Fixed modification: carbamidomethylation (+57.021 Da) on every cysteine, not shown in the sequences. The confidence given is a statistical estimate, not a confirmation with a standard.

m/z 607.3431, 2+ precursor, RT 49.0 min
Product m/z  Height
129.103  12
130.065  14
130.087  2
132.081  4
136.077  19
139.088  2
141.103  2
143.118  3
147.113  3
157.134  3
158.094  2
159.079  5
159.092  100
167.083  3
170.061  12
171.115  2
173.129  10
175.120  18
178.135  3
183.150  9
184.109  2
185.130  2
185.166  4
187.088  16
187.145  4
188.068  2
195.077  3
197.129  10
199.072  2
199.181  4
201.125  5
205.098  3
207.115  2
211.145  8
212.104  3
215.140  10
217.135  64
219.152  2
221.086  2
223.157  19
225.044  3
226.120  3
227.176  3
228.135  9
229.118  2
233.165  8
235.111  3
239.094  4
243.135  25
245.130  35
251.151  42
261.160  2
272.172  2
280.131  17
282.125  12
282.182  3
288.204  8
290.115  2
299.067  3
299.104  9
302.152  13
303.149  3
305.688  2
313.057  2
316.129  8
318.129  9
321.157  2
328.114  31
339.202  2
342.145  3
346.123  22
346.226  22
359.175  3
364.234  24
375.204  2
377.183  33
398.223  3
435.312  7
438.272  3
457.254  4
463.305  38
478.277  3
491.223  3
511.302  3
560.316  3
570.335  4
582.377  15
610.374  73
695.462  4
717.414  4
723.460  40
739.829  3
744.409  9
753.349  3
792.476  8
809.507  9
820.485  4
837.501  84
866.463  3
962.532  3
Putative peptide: HLLVFINPFGG
Estimated confidence: 0.99
Modified residues: none
Theoretical neutral mass: 1212.6655 Da
Precursor error: +5.0 ppm
Backbone bonds with an ion: 7 of 10
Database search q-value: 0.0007
From protein: Ceramide kinase (CERK, Q8TCT0)
Position in protein: 132-142
Neutral mass: 1212.672 Da
Cleavage: one end was not made by the enzyme
Interpreted peaks: 280.131 [y3+]; 377.183 [y4+]; 491.223 [y5+]; 251.151 [b2+]; 364.234 [b3+]; 463.305 [b4+]; 610.374 [b5+]; 305.688 [b5++]; 723.460 [b6+]; 837.501 [b7+]; 359.175 [y4-H2O+]; 346.226 [b3-H2O+]; 820.485 [b7-NH3+]; 223.157 [a2+]; 435.312 [a4+]; 582.377 [a5+]; 695.462 [a6+]; 809.507 [a7+]; 302.152 [int(PFG)]; 375.204 [int(FIN)]

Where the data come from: Species of origin: Homo sapiens. Recorded for this sample: material: lens fiber cells; extract: urea-insoluble fraction. Protein cleavage by trypsin. Note that the data were acquired on Q Exactive with HCD fragmentation.